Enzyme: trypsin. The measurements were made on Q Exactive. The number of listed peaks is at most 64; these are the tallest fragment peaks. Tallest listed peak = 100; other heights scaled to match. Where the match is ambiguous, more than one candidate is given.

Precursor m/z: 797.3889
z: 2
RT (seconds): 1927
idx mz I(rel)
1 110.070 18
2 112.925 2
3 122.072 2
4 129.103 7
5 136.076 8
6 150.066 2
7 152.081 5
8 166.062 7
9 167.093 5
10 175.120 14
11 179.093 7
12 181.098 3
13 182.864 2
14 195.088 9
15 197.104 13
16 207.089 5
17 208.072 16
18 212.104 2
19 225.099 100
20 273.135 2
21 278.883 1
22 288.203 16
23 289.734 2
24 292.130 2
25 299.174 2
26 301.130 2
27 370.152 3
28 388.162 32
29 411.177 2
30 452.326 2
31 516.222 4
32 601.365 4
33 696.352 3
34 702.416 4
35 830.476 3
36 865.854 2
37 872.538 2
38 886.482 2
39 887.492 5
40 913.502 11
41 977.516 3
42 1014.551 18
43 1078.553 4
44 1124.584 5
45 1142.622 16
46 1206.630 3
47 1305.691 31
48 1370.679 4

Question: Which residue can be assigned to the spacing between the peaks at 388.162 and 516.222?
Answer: Gap: 128.060 | Match: glutamine (Q) | Residue mass: 128.059

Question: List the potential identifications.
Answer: SHYQTM(ox)QTLAEIR
Posterior probability: 99%

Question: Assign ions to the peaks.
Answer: 110.070 Imm-H, 136.076 Imm-Y, 175.120 y1+, 197.104 a2+, 207.089 b2-H2O+, 225.099 b2+, 273.135 internal-HY-CO, 288.203 y2+, 292.130 internal-YQ, 301.130 internal-HY, 370.152 b3-H2O+, 388.162 b3+, 516.222 b4+, 601.365 y5+, 702.416 y6+, 830.476 y7+, 977.516 y8+, 1078.553 y9+, 1142.622 y10-CH4SO+, 1206.630 y10+, 1305.691 y11-CH4SO+

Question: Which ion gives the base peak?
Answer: m/z 225.099 corresponds to b2+, i.e. the first 2 residues (SH), charge 1+.

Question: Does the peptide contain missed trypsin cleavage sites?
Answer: None present.

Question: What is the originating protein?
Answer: M3 family oligoendopeptidase (HMPREF9195_00011, A0AA87THH3, Treponema medium), residues 54 to 66.